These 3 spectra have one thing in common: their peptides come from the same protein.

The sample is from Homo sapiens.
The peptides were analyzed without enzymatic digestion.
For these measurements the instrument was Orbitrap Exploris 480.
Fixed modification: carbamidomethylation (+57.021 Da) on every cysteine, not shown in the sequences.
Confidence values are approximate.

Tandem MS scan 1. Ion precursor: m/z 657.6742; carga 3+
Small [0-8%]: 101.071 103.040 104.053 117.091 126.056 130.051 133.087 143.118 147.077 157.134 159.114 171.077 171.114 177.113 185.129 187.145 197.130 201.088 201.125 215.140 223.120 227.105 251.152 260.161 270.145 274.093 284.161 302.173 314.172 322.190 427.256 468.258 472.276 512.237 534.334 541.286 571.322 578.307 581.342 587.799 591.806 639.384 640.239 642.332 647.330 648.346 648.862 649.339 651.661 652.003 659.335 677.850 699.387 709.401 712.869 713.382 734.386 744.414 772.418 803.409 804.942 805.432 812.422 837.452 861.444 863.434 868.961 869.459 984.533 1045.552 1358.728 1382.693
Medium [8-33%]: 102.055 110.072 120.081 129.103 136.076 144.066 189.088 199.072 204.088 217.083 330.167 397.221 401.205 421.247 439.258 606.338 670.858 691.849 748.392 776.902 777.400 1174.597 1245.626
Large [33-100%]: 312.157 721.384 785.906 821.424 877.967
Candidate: DTLAETEARFGAQLAHIQ - 0.99
Peak labels:
mz,ion
101.07,imm. Q
102.06,imm. E
110.07,imm. H
120.08,imm. F
130.05,y1-NH3
147.08,y1
157.13,internal LA-CO
185.13,internal LA
187.15,internal TL-CO
189.09,a2
197.13,internal TL-H2O
199.07,b2-H2O
201.09,internal AE
215.14,internal TL
217.08,b2
251.15,internal HI
260.16,y2
302.17,a3
312.16,b3-H2O
314.17,internal LAE
322.19,internal LAH
330.17,b3
397.22,y3
401.21,b4
468.26,y4
512.24,b5-H2O
581.34,y5
606.34,y11^2
652.00,precursor-NH3^3
670.86,y12^2
709.40,y6
712.87,y13-NH3^2
721.38,y13^2
776.90,y14-H2O^2
777.40,y14-H2O^2 M+1
785.91,y14^2
812.42,y15-H2O^2
821.42,y15^2
868.96,y16-H2O^2
869.46,y16-NH3^2
877.97,y16^2
984.53,y9

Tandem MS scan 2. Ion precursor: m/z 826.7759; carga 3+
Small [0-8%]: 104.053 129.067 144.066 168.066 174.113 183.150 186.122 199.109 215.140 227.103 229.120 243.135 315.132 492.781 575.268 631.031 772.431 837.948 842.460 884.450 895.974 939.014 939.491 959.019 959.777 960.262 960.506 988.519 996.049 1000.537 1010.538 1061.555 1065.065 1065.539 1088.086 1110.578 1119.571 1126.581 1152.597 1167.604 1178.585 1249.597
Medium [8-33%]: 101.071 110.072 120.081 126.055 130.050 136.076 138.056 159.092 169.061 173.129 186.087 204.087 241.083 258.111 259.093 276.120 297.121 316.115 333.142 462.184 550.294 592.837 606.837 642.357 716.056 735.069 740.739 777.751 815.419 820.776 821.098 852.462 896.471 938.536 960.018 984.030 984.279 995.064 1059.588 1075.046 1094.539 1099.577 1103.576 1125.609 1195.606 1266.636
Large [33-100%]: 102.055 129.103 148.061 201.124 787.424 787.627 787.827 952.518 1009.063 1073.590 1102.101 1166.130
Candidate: DIKSRLEQEIATYRSLLEGQE - 0.90
Peak labels:
mz,ion
101.07,imm. Q
102.06,imm. E
130.05,y1-H2O
136.08,imm. Y
148.06,y1
186.09,internal GQ
201.12,a2
215.14,internal LE-CO
229.12,b2
243.14,internal LE
258.11,y2-H2O
259.09,y2-NH3
276.12,y2
315.13,y3-H2O
316.12,y3-NH3
333.14,y3
462.18,y4
550.29,b9^2
575.27,y5
606.84,b10^2
642.36,b11^2
820.78,precursor-H2O^3
821.10,precursor-NH3^3
852.46,b14^2
895.97,b15^2
896.47,b15^2 M+1
952.52,b16^2
1000.54,b17-NH3^2
1009.06,b17^2
1061.56,y18^2
1065.07,b18-NH3^2
1073.59,b18^2
1094.54,y9
1099.58,b9
1102.10,b19^2
1125.61,y19^2
1166.13,b20^2
1178.59,y10-NH3
1195.61,y10
1249.60,y11-NH3
1266.64,y11

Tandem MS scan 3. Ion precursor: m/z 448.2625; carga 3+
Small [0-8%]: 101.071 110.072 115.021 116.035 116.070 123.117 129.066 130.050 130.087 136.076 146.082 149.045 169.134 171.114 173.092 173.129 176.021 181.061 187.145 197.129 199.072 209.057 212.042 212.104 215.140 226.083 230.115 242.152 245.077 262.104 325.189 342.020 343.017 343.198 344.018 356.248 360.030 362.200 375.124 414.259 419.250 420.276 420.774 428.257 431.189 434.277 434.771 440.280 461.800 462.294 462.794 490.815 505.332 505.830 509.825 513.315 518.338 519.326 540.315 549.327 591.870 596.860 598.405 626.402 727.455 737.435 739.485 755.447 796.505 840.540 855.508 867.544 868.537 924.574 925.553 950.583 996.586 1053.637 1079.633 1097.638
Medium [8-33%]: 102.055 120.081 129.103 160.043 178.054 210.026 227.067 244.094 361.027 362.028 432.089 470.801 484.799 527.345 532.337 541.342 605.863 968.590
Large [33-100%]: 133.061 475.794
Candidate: LRDKILGATIEN - 0.99
Peak labels:
mz,ion
101.07,internal GA-CO
102.06,imm. E
116.04,y1-NH3
129.07,internal GA
133.06,y1
171.11,internal LG
173.09,internal AT
187.15,internal TI-CO
197.13,internal TI-H2O
212.10,internal GAT-H2O
215.14,internal TI
230.12,internal GAT
242.15,internal LGA
244.09,y2-H2O
245.08,y2-NH3
262.10,y2
343.20,internal LGAT
434.28,b8^2
475.79,b9-H2O^2
484.80,b9^2
513.32,b4
532.34,b10-H2O^2
541.34,b10^2
596.86,b11-H2O^2
598.41,a5
605.86,b11^2
626.40,b5
739.49,b6
796.51,b7
867.54,b8
950.58,b9-H2O
968.59,b9

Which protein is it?
Keratin, type I cytoskeletal 19 (KRT19, P08727).

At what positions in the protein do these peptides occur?
LRDKILGATIEN (137-148), DTLAETEARFGAQLAHIQ (322-339), DIKSRLEQEIATYRSLLEGQE (368-388).

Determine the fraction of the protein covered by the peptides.
51 of 400 residues covered (13%).